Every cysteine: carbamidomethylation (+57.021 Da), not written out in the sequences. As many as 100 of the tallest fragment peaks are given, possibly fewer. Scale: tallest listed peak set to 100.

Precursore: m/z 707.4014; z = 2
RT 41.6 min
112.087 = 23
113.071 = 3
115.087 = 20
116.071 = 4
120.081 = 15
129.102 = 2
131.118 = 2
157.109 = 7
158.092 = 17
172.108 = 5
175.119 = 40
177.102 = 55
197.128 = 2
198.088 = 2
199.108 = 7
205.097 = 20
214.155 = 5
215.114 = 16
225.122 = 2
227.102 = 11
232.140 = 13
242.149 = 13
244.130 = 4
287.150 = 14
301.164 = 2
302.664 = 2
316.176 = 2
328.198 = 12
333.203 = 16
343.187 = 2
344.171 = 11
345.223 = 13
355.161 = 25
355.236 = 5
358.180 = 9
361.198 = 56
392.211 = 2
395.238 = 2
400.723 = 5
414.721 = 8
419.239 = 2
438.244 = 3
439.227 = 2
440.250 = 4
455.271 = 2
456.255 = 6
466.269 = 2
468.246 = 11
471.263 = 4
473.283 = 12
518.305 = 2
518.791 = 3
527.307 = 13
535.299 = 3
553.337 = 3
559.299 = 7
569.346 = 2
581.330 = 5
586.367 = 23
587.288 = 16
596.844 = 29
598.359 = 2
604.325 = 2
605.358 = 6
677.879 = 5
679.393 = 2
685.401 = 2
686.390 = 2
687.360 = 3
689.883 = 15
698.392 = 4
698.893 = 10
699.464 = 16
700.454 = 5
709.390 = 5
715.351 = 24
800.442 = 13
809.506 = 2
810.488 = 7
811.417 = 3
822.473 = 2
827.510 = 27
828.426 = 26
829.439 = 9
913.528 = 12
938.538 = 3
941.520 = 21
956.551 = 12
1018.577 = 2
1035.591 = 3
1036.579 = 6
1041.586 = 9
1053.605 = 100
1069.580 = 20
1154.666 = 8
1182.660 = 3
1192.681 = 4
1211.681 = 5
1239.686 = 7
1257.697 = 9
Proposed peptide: GFRPEQILQLGR (prob. 0.99)
PTMs: none | Calculated mass: 1412.7888 Da | Matched intensity: 80% | Order not fixed by the main ion series: G1-F2
Peak annotations:
112.087 → R-NH3 immonium
120.081 → F immonium
157.109 → y1-H2O
158.092 → y1-NH3
175.119 → y1
177.102 → a2
199.108 → internal PE-CO
205.097 → b2
214.155 → internal QI-CO
215.114 → y2-NH3
227.102 → internal PE
232.140 → y2
242.149 → internal QI
328.198 → y3-NH3
333.203 → a3
343.187 → b3-H2O
344.171 → b3-NH3
345.223 → y3
355.161 → internal PEQ
355.236 → internal QIL
358.180 → b6 2+
361.198 → b3
414.721 → b7 2+
455.271 → y4-H2O
456.255 → y4-NH3
468.246 → internal PEQI
471.263 → b8 2+
473.283 → y4
518.305 → y9-H2O 2+
518.791 → y9-NH3 2+
527.307 → y9 2+
559.299 → a5
569.346 → y5-NH3
581.330 → internal PEQIL
586.367 → y5
587.288 → b5
596.844 → y10-NH3 2+
605.358 → y10 2+
687.360 → a6
698.392 → p-H2O 2+
698.893 → p-NH3 2+
709.390 → internal PEQILQ
715.351 → b6
810.488 → y7-NH3
811.417 → b7-NH3
827.510 → y7
913.528 → a8
938.538 → y8-H2O
941.520 → b8
956.551 → y8
1035.591 → y9-H2O
1036.579 → y9-NH3
1041.586 → a9
1053.605 → y9
1069.580 → b9
1154.666 → a10
1182.660 → b10
1192.681 → y10-NH3
1239.686 → b11

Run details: Experimental condition: run type: standard. MS/MS fragmentation: HCD. The peptides are synthetic standards.